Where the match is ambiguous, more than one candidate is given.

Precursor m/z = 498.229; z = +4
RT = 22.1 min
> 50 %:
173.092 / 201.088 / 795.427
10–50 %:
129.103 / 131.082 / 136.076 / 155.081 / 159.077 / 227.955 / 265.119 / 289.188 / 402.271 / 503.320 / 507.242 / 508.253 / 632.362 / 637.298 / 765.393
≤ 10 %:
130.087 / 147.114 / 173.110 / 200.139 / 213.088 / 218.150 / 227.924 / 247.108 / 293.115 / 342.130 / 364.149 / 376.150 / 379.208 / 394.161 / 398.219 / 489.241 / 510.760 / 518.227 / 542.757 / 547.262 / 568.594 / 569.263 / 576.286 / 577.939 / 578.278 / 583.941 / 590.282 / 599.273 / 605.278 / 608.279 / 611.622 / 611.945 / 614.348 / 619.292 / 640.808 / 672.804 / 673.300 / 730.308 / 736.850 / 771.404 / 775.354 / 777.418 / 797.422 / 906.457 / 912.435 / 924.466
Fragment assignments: y3 +FGR 379.208; y4 +E 508.253; y5 +E 637.298; y6 +K 765.393; y7 +M[+15.9949] 912.435; y8 2+ +T 507.242; y9 2+ +A 542.757; y10 2+ +M 608.279; y11 2+ +E 672.804; y12 2+ +K 736.850; b2 +SA 159.077; b7 775.354; y5-H2O 619.292; y9-CH4SO 2+ 510.760; y10-CH4SO 2+ 576.286; y10-H2O 2+ 599.273; y11-CH4SO 2+ 640.808; a2 131.082; int EKEM 518.227; y11 2+ isotope 673.300
Top candidate: SAETEKEMATM[+15.9949]KEEFGR
Posterior probability: 0.98
Modified residues: oxidation on M11 | Formula: C81H132N22O32S2 | Matched intensity: 24% | Cleavages seen: 11 of 16 | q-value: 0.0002 | Measured neutral mass: 1988.887 Da

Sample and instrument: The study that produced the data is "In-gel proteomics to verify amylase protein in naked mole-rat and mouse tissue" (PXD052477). Species listed for the study: Mus musculus and Heterocephalus glaber. Experimental condition: extract: in-gel tryptic digest. Proteins were cut into peptides with trypsin. The fragmentation method was HCD, and the measurements were made on Orbitrap Exploris 480.